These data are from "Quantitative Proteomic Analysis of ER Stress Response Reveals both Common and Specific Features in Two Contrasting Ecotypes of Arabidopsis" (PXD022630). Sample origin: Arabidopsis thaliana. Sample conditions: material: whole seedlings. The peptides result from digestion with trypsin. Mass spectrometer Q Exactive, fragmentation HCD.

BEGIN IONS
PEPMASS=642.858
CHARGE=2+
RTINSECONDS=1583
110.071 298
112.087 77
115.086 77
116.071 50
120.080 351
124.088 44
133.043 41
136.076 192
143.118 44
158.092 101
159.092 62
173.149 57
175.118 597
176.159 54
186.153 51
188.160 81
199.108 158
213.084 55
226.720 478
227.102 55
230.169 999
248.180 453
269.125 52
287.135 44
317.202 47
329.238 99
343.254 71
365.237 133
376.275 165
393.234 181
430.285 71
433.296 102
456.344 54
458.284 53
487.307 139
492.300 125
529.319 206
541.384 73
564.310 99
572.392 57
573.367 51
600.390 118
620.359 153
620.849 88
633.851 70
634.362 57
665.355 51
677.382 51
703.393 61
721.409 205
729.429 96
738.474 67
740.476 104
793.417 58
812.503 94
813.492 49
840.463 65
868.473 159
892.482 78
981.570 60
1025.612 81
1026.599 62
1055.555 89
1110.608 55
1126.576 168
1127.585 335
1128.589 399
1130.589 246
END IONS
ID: [+229.1629]-YVQTFLER (99%)
Modifications: a TMT 6/10/11-plex tag on the N-terminus
Formula: C57[13C]4H94N13[15N]O16
Calculated mass: 1283.7077 Da
Intensity explained: 42%
Backbone bonds with an ion: 7 of 7
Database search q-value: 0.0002
Neutral mass: 1283.701 Da
Order not fixed by the main ion series: none
Fragment assignments: 230.169 [intact tag], 175.118 [y(1)], 120.080 [imm F], 721.409 [b(4)], 136.076 [imm Y], 393.234 [b(1)], 868.473 [b(5)], 620.359 [b(3)], 365.237 [a(1)], 492.300 [b(2)], 158.092 [y(1)-NH3], 564.310 [y(4)], 892.482 [y(7)], 112.087 [imm R-NH3], 633.851 [precursor-H2O++], 703.393 [b(4)-H2O], 981.570 [b(6)], 793.417 [y(6)], 634.362 [precursor-H2O++ isotope], 1110.608 [b(7)], 665.355 [y(5)], 287.135 [y(2)-NH3]